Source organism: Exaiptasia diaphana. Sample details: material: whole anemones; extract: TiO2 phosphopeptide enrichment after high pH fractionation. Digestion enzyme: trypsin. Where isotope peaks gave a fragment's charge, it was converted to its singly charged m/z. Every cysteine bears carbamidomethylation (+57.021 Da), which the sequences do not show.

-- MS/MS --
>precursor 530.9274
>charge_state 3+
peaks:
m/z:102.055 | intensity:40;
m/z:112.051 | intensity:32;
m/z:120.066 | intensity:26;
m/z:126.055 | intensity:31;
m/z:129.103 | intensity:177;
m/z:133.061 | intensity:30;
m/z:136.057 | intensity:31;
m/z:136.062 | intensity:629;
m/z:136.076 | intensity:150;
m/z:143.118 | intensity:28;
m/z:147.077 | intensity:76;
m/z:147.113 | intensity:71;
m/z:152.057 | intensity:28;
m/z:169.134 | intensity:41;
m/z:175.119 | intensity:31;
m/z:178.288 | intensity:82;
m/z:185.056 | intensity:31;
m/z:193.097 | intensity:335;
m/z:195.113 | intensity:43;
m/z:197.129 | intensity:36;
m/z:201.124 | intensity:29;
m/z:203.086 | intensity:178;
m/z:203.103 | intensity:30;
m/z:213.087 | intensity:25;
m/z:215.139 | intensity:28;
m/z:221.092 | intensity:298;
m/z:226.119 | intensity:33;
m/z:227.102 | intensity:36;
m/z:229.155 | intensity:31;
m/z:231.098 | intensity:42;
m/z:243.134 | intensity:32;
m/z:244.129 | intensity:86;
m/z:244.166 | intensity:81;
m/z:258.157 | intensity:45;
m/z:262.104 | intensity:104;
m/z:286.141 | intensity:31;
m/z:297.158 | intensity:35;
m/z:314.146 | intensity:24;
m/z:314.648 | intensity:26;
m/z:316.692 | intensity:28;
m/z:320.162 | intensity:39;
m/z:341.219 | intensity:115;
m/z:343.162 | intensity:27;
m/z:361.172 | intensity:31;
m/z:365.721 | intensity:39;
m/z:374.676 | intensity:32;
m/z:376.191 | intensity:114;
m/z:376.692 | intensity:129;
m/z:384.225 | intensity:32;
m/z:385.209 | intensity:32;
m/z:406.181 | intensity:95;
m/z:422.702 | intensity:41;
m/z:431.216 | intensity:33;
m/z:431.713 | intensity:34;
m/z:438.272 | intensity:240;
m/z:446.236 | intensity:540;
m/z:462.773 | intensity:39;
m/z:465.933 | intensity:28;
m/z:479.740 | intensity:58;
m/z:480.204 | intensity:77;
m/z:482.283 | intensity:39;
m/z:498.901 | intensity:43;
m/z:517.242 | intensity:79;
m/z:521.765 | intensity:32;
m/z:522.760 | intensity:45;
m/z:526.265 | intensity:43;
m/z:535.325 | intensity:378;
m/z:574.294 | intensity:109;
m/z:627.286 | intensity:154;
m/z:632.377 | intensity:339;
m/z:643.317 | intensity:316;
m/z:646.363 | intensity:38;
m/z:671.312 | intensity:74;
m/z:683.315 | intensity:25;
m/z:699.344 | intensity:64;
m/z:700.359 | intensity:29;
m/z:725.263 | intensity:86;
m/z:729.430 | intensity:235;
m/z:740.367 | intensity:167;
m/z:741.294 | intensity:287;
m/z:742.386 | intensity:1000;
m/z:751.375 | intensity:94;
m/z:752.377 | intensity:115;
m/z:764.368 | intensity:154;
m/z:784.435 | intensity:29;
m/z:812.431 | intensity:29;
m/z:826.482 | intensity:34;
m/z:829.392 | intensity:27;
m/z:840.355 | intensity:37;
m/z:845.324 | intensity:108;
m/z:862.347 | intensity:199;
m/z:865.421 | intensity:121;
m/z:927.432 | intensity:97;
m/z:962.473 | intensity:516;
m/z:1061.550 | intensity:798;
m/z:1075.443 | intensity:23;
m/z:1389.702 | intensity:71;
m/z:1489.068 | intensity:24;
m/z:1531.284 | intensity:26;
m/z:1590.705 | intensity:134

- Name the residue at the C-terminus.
  Lysine (K)

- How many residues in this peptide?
  Residue count: 15.

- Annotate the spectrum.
  535.325,y(5)
632.377,y(6)
438.272,y(4)
729.430,y(7)
862.347,b(8)
129.103,y(1)-H2O
764.368,b(8)-H3PO4
752.377,y(14)++
341.219,y(3)
845.324,b(8)-NH3
244.166,y(2)
480.204,b(9)++
147.113,y(1)
1389.702,y(13)
479.740,b(10)-H3PO4++
646.363,y(13)-H3PO4++
826.482,y(8)
431.713,b(9)-H3PO4++ isotope
431.216,b(9)-H3PO4++
185.056,b(2)-NH3
316.692,y(6)++

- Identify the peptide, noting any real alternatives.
  SNS[Phospho]GNKPPPPPPPPK
Estimated confidence: 98%

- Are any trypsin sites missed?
  No.